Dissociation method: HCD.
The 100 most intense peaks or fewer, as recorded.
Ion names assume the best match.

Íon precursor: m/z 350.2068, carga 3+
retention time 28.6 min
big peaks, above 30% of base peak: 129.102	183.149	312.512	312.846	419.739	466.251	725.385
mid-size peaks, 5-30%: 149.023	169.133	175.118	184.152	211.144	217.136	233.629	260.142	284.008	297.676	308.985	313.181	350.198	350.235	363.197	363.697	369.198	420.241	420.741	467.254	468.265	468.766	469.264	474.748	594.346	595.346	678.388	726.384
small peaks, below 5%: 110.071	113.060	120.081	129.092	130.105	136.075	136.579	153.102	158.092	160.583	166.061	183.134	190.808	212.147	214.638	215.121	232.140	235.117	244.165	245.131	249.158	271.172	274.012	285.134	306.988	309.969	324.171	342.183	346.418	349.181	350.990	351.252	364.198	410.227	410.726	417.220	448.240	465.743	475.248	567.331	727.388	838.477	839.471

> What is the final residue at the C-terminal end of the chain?
Residue: arginine (R).

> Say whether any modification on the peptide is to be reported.
No reportable modification.

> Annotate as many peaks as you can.
175.118 -> y1 | 232.140 -> y2 | 369.198 -> y3 | 466.251 -> y4 | 233.629 -> y4^2 | 594.346 -> y5 | 297.676 -> y5^2 | 725.385 -> y6 | 363.197 -> y6^2 | 838.477 -> y7 | 419.739 -> y7^2 | 468.265 -> y8^2 | 312.512 -> y8^3 | 211.144 -> b2 | 158.092 -> y1-NH3 | 448.240 -> y4-H2O | 183.149 -> a2 | 217.136 -> internal IM-CO | 235.117 -> internal PH | 245.131 -> internal IM | 260.142 -> internal MK | 342.183 -> internal PIM | 567.331 -> internal PIMKP | 110.071 -> immonium H | 184.152 -> a2 iso1 | 212.147 -> b2 iso1 | 312.846 -> y8^3 iso1 | 313.181 -> y8^3 iso2 | 363.697 -> y6^2 iso1 | 364.198 -> y6^2 iso2 | 420.241 -> y7^2 iso1 | 420.741 -> y7^2 iso2 | 467.254 -> y4 iso1 | 468.766 -> y8^2 iso1 | 469.264 -> y8^2 iso2 | 595.346 -> y5 iso1 | 726.384 -> y6 iso1 | 727.388 -> y6 iso2

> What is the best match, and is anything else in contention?
LPIMKPHGR, probability 99%